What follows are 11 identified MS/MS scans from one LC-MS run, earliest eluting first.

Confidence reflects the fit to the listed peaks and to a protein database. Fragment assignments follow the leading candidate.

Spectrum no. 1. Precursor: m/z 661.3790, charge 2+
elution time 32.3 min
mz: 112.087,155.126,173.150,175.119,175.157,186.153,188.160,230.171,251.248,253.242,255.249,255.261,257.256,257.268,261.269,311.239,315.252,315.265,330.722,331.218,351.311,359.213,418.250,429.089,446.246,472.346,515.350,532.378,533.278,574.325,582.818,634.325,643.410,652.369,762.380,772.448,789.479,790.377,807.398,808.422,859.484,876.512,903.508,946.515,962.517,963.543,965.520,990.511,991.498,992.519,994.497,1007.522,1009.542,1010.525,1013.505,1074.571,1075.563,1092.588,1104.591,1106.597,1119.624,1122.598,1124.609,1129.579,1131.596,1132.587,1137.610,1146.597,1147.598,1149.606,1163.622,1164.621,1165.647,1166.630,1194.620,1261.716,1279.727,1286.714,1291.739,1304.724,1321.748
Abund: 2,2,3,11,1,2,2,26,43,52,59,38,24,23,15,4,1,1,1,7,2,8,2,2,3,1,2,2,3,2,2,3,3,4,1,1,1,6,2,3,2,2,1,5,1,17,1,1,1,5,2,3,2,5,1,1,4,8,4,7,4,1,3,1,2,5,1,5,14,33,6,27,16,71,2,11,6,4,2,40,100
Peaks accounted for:
175.119 y1
532.378 y2
789.479 y4
876.512 y5
963.543 y6
359.213 b1
446.246 b2
533.278 b3
790.377 b5
574.325 b6(2+)
515.350 y2-17
643.410 y3-17
772.448 y4-17
859.484 y5-17
946.515 y6-17
331.218 a1
418.250 a2
762.380 a5
652.369 p-18(2+)
1321.748 p
112.087 imm(R-17)
230.171 whole tag
Call: [+229.1629]-ESSEQK[+229.1629]R
Posterior probability: 0.90
Order not shown by the fragments: E4-Q5

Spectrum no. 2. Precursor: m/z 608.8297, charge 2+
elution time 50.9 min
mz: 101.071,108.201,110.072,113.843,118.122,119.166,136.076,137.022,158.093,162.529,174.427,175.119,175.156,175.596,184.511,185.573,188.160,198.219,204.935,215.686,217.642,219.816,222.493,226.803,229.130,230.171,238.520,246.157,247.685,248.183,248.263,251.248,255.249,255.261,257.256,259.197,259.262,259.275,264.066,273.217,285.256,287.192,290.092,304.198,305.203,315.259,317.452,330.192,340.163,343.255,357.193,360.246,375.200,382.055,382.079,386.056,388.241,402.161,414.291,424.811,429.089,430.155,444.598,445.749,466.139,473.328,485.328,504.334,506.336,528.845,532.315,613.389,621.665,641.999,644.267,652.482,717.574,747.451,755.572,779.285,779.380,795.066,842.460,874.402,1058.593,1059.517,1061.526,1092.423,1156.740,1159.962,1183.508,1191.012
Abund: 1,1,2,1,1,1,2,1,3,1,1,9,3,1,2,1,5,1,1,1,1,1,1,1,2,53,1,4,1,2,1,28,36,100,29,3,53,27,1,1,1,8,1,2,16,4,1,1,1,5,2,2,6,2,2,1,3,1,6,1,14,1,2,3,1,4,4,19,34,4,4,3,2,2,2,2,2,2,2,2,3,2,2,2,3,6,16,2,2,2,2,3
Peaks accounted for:
175.119 y1
246.157 y2
375.200 y3
874.402 y8
343.255 b1
414.291 b2
485.328 b3
613.389 b4
842.460 b6
158.093 y1-17
229.130 y2-17
357.193 y3-18
315.259 a1
101.071 imm(Q)
230.171 whole tag
Call: [+229.1629]-LAAQNDEAR
Posterior probability: 0.90
Order not shown by the fragments: N5-D6

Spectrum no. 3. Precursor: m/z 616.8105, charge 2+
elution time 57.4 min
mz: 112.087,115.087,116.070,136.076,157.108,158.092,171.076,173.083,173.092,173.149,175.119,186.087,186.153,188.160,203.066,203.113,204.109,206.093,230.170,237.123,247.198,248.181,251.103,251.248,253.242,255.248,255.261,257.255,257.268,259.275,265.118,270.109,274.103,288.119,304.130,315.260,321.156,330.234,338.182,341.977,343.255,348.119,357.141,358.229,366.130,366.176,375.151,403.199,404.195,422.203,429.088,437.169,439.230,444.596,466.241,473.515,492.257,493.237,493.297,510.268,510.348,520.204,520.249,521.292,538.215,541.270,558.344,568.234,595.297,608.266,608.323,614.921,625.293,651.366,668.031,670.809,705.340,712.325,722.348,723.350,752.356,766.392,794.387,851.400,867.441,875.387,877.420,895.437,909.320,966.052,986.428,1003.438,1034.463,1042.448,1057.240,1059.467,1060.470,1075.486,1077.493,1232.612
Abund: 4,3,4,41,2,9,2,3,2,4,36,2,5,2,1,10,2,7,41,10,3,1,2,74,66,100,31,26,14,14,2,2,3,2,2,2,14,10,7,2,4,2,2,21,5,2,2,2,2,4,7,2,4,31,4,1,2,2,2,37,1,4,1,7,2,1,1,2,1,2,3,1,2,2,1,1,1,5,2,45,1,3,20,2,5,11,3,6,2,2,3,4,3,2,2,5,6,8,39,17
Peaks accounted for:
175.119 y1
338.182 y2
439.230 y3
510.268 y4
625.293 y5
712.325 y6
875.387 y7
358.229 b1
521.292 b2
608.323 b3
723.350 b4
794.387 b5
895.437 b6
157.108 y1-18
158.092 y1-17
321.156 y2-17
422.203 y3-17
492.257 y4-18
493.237 y4-17
608.266 y5-17
705.340 b4-18
877.420 b6-18
330.234 a1
493.297 a2
766.392 a5
867.441 a6
1232.612 p
270.109 int. DAT-18
274.103 int. SDA
288.119 int. DAT
348.119 int. YSD-18
366.130 int. YSD
375.151 int. SDAT
437.169 int. YSDA
112.087 imm(R-17)
136.076 imm(Y)
230.170 whole tag
Call: [+229.1629]-QYSDATYR
Posterior probability: 0.99
Order not shown by the fragments: none

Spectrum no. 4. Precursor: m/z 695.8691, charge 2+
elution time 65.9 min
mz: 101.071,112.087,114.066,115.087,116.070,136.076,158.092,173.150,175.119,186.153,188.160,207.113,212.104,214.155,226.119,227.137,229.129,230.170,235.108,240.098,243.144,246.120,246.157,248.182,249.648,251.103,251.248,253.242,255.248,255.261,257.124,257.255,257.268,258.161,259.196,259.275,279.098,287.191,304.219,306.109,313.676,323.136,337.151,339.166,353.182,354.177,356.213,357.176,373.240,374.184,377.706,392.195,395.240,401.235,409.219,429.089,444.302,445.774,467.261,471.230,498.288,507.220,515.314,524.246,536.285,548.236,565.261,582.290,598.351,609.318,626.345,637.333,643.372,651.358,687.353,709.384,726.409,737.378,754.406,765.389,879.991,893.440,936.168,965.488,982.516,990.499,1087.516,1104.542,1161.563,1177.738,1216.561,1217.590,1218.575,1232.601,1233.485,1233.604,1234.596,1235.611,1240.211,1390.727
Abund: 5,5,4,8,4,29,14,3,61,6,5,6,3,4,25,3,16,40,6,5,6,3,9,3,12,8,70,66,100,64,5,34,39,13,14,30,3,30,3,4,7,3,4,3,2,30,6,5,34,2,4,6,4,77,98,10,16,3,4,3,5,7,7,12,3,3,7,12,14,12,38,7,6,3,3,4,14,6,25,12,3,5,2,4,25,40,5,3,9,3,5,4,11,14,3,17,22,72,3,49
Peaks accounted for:
175.119 y1
246.157 y2
409.219 y3
524.246 y4
637.333 y5
765.389 y6
893.440 y7
990.499 y8
1104.542 y9
287.191 b1
401.235 b2
498.288 b3
626.345 b4
754.406 b5
982.516 b7
158.092 y1-17
229.129 y2-17
392.195 y3-17
507.220 y4-17
1087.516 y9-17
609.318 b4-17
737.378 b5-17
965.488 b7-17
259.196 a1
373.240 a2
598.351 a4
726.409 a5
687.353 p-17(2+)
1390.727 p
354.177 int. PQQ
357.176 int. QID
467.261 int. PQQI
582.290 int. PQQID
101.071 imm(Q)
112.087 imm(R-17)
136.076 imm(Y)
230.170 whole tag
Call: [+229.1629]-GNPQQIDYAR
Posterior probability: 0.99
Order not shown by the fragments: none

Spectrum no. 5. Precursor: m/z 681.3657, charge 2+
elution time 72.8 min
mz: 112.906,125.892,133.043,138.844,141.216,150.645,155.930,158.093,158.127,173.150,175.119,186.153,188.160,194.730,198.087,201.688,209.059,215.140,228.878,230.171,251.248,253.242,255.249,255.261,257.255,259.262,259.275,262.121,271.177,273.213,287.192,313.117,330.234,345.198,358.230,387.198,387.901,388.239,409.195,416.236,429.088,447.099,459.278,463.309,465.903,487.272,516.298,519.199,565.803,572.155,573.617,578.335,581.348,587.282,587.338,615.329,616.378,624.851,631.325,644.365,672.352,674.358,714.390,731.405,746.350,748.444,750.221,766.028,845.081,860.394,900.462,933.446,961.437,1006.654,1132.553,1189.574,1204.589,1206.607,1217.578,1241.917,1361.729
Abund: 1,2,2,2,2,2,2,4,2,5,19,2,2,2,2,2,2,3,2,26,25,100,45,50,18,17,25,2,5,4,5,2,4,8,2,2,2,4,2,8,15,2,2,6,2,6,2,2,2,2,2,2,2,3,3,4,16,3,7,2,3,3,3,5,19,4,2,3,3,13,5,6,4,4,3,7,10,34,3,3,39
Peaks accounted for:
175.119 y1
616.378 y5
731.405 y6
287.192 b1
358.230 b2
516.298 b4
631.325 b5
746.350 b6
860.394 b7
961.437 b8
158.093 y1-17
271.177 y2-17
330.234 a2
933.446 a8
1361.729 p
230.171 whole tag
Call: [+229.1629]-GAGTDDNTLIR
Posterior probability: 0.98
Order not shown by the fragments: G3-T4

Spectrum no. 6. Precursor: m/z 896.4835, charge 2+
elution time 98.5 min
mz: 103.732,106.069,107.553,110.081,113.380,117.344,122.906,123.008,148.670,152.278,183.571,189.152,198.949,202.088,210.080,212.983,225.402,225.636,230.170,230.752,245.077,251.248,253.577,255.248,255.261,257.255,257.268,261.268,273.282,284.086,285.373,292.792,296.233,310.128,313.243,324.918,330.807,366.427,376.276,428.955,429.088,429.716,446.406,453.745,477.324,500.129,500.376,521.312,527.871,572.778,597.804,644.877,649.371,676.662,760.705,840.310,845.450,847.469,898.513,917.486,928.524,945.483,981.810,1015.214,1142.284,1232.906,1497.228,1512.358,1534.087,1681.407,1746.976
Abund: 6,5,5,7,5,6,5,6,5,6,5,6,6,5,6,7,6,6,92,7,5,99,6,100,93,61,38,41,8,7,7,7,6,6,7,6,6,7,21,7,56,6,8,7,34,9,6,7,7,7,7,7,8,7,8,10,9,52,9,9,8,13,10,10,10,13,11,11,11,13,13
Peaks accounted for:
376.276 y1
477.324 y2
649.371 y4
847.469 y6
945.483 b6
230.170 whole tag
Call: [+42.0106]-MEDGLK[+229.1629]PTGDTK[+229.1629]
Posterior probability: 0.90
Order not shown by the fragments: M1-K6, P7-T8, G9-D10

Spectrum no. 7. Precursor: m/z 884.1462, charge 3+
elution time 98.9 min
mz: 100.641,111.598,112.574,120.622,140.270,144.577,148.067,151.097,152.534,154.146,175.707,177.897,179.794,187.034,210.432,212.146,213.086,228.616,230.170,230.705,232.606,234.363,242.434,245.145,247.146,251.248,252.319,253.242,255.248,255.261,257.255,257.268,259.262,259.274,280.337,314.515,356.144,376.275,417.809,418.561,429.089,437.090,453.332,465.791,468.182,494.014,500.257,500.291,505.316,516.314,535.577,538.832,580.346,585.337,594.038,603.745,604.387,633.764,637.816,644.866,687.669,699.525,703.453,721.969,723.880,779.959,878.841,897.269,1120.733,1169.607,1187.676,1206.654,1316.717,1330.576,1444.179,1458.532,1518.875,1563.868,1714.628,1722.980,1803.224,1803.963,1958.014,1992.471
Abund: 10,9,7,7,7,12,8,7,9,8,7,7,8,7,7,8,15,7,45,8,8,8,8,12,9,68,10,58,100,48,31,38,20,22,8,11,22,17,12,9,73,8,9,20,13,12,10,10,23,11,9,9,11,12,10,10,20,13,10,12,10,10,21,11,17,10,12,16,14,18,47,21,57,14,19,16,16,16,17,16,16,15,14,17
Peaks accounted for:
376.275 y1
505.316 y2
604.387 y3
703.453 y4
1187.676 b6
1316.717 b7
585.337 b6-18(2+)
230.170 whole tag
Call: [+229.1629]-K[+229.1629]ENQTQEEPEEFVVEK[+229.1629]
Posterior probability: 0.90
Order not shown by the fragments: K1-Q6, E8-F12

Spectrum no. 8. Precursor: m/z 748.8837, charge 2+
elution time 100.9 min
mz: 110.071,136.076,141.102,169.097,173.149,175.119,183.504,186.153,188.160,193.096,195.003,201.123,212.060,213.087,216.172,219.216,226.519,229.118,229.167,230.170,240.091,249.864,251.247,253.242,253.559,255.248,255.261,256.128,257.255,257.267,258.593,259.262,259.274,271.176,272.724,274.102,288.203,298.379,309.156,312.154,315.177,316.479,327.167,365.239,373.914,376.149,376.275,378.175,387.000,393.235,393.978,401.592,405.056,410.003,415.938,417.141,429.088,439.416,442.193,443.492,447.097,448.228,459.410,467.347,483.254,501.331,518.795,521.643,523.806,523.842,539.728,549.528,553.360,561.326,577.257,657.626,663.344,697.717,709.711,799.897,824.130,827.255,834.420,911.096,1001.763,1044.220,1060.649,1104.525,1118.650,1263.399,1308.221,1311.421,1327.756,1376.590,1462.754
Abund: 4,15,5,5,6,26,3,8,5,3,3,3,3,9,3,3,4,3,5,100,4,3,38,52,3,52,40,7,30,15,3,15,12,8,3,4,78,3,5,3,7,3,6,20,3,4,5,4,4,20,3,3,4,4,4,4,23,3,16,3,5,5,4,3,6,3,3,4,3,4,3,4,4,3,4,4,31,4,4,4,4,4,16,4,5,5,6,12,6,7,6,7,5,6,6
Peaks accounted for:
175.119 y1
288.203 y2
663.344 y5
1104.525 y10
393.235 b1
561.326 b3
834.420 b6
271.176 y2-17
483.254 y4-17
365.239 a1
256.128 int. PAS
274.102 int. SAD
327.167 int. PASA
376.149 int. DYP
442.193 int. PASAD
136.076 imm(Y)
230.170 whole tag
Call: [+229.1629]-YPASADYPDLR
Posterior probability: 0.95
Order not shown by the fragments: P2-A3, S4-D6, Y7-D9

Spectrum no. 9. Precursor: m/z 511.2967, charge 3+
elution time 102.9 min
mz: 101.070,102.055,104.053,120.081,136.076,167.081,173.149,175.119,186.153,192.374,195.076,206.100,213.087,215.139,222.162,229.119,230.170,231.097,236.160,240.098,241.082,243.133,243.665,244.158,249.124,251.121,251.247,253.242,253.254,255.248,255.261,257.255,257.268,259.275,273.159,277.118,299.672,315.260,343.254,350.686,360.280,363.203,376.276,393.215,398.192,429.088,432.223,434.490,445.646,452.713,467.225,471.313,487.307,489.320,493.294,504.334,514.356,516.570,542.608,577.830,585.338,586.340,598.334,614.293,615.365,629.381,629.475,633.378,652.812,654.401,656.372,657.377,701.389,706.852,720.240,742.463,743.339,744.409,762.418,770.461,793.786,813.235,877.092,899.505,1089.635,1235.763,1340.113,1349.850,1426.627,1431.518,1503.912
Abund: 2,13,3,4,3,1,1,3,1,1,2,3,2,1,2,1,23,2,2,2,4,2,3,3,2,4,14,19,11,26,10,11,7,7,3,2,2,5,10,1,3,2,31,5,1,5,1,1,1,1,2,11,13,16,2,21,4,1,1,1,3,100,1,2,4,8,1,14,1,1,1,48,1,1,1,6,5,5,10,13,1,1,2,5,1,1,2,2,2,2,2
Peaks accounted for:
376.276 y1
504.334 y2
633.378 y3
762.418 y4
343.254 b1
471.313 b2
586.340 b3
657.377 b4
770.461 b5
899.505 b6
487.307 y2-17
244.158 y2-17(2+)
615.365 y3-18
744.409 y4-18
315.260 a1
629.381 a4
742.463 a5
215.139 int. LE-28
243.133 int. LE
101.070 imm(Q)
102.055 imm(E)
230.170 whole tag
Call: [+229.1629]-LQDALEEQK[+229.1629]
Posterior probability: 0.99
Order not shown by the fragments: none

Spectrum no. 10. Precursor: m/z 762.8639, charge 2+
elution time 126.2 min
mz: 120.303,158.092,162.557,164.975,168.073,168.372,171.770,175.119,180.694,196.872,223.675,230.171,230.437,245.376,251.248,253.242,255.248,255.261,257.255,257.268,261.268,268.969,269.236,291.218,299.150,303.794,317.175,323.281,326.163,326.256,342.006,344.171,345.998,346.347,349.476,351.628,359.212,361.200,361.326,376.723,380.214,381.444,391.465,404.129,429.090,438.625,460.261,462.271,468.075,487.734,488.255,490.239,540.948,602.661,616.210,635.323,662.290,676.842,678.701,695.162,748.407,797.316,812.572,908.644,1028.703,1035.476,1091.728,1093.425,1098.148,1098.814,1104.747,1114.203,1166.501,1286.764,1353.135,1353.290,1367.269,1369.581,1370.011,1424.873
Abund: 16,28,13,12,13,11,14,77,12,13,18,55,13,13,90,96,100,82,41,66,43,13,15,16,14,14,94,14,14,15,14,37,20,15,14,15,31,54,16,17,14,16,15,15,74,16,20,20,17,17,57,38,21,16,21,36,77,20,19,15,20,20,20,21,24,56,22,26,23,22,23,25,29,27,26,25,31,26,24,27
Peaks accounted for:
175.119 y1
361.200 y2
490.239 y3
662.290 y5
1166.501 y9
359.212 b1
488.255 b2
635.323 b3
748.407 b4
1035.476 b7
158.092 y1-17
344.171 y2-17
460.261 a2
230.171 whole tag
Call: [+229.1629]-EEFLDGDEWR
Posterior probability: 0.99
Order not shown by the fragments: G6-D7

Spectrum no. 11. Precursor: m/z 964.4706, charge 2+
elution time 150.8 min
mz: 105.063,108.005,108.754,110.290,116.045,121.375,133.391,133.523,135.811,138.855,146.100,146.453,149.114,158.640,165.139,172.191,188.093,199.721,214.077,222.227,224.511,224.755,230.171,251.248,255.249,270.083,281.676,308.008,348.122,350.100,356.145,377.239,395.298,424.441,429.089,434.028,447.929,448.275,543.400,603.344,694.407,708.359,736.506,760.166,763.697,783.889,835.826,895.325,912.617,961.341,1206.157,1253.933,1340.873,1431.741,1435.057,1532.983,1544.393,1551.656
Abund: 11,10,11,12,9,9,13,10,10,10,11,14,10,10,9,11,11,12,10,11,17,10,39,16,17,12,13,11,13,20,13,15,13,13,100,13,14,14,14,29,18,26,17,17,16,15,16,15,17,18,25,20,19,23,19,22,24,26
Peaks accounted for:
603.344 y5
377.239 b1
448.275 b2
708.359 b4
230.171 whole tag
Call: [+229.1629]-FAMEPEEFDSEVLR
Posterior probability: 0.90
Order not shown by the fragments: M3-E4, P5-D9, S10-R14

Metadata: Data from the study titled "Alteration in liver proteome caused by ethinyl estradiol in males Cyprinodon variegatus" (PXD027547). The sample was sourced from Cyprinodon variegatus. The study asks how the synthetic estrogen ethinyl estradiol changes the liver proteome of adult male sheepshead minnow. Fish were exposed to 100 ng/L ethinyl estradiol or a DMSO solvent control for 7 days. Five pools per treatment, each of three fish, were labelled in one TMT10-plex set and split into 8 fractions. Experimental condition: run type: fraction series; material: liver; sex: male; TMT mix: 5 ethinyl estradiol 100 ng/L pools and 5 solvent control (DMSO) pools; time: 7 days exposure. The proteins underwent trypsin digestion. The measurements were made on LTQ Orbitrap Elite.